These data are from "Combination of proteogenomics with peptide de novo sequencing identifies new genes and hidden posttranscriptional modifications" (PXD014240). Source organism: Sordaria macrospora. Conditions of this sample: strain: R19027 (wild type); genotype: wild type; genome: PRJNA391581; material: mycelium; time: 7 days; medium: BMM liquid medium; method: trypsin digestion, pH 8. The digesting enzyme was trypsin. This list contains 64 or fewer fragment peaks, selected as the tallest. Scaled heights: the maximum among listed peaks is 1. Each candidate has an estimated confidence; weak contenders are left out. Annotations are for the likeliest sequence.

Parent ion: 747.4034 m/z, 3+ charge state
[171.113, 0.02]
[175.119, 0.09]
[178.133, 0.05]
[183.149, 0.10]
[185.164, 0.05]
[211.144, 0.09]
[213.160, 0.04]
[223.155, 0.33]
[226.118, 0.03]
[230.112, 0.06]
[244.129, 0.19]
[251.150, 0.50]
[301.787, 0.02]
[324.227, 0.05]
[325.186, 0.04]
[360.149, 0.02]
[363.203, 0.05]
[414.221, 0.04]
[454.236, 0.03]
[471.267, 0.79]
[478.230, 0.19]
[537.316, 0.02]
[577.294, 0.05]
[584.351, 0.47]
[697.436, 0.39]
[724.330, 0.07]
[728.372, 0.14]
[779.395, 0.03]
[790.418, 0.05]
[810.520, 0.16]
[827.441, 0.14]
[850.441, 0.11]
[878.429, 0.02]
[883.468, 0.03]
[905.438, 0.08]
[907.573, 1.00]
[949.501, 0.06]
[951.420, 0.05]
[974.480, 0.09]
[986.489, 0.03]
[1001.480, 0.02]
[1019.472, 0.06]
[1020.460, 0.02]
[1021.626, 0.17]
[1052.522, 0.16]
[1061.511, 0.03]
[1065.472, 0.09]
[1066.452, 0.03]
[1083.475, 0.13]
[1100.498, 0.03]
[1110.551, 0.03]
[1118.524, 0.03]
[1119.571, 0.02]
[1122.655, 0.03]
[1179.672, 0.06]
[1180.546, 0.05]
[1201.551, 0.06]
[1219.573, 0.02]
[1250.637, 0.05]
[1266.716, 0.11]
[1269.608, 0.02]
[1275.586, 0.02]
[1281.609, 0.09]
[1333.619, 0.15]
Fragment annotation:
y1 +R 175.119
y4 +PQA 471.267
y5 +L 584.351
y6 +L 697.436
y7 +L 810.520
y8 +P 907.573
y10 +TN 1122.655
y12 +SG 1266.716
b2 +HL 251.150
b7 728.372
b8 +V 827.441
b8^2 414.221
b9 +M(+15.99) 974.480
b10 +S 1061.511
b11 +G 1118.524
b12 +T 1219.573
b13 +N 1333.619
y4-NH3 454.236
a2 223.155
internal LP-CO 183.149
internal LP 211.144
internal PQ 226.118
internal PLL 324.227
internal NPL 325.186
internal SGTN 360.149
internal PPPA 363.203
internal PPPAD 478.230
internal PPPADV 577.294
First choice: HLPPPADVM(+15.99)SGTNPLLLPQAR
ID confidence: secure, 99%
Molecular formula: C99H162N28O29S
Calculated mass: 2239.1783 Da
Matched intensity: 71%
Backbone bonds with an ion: 13 of 20
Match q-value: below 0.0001
Source protein: HECT-type E3 ubiquitin transferase (SMACR_06263, A0A8S8ZDN5)
Measured neutral mass: 2239.188 Da